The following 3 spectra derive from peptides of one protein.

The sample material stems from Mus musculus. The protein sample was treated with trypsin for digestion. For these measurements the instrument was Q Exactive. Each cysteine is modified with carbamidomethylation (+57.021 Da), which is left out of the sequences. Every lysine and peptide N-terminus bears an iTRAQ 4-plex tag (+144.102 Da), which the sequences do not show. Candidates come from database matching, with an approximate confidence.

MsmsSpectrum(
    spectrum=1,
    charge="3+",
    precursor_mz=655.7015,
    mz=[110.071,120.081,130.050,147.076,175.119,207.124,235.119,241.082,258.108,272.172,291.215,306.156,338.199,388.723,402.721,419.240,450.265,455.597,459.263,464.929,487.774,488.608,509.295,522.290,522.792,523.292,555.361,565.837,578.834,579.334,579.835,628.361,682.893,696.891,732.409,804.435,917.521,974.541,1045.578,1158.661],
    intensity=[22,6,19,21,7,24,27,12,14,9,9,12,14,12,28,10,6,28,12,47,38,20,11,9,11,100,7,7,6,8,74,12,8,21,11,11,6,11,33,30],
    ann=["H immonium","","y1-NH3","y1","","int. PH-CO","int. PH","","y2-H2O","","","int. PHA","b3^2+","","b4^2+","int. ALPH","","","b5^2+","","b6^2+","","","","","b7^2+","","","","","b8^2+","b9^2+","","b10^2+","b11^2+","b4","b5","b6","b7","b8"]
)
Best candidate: KEEELGALPHAILEQ
Certainty: near certain
Runners-up: n/a

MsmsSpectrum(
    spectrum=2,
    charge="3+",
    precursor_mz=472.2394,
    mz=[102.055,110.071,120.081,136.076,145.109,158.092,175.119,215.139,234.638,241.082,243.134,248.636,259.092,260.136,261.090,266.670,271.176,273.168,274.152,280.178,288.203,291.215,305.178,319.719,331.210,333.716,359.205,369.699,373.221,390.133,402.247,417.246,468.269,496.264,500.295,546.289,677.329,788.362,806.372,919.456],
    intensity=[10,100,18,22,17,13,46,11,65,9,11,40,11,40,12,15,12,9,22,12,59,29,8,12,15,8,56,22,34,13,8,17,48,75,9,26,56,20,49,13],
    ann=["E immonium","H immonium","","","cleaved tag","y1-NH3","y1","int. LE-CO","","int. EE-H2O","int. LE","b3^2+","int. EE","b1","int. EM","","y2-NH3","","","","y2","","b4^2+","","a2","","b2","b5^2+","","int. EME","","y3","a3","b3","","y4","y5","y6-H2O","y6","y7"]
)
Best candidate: DVHLEMEEIR
Certainty: near certain
Runners-up: n/a

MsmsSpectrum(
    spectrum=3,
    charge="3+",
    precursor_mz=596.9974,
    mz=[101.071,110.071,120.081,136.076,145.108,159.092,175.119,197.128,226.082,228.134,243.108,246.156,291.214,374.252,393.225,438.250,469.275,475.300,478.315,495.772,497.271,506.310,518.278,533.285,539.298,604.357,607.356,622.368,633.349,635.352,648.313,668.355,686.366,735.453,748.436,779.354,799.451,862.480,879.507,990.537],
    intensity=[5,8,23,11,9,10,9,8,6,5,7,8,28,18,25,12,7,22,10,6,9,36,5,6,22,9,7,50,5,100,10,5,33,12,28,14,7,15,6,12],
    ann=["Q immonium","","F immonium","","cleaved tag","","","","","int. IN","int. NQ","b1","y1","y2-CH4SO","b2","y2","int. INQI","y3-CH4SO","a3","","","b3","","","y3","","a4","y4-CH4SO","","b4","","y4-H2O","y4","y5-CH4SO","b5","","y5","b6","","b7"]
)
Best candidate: TFIEINQIFTM[Oxidation]K
Certainty: near certain
Runners-up: n/a

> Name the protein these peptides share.
Solute carrier family 2, facilitated glucose transporter member 5 (Slc2a5, Q9WV38).

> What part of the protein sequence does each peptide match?
DVHLEMEEIR (241-250), TFIEINQIFTMK (466-477), KEEELGALPHAILEQ (487-501).

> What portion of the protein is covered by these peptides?
37 of 501 residues covered (7%).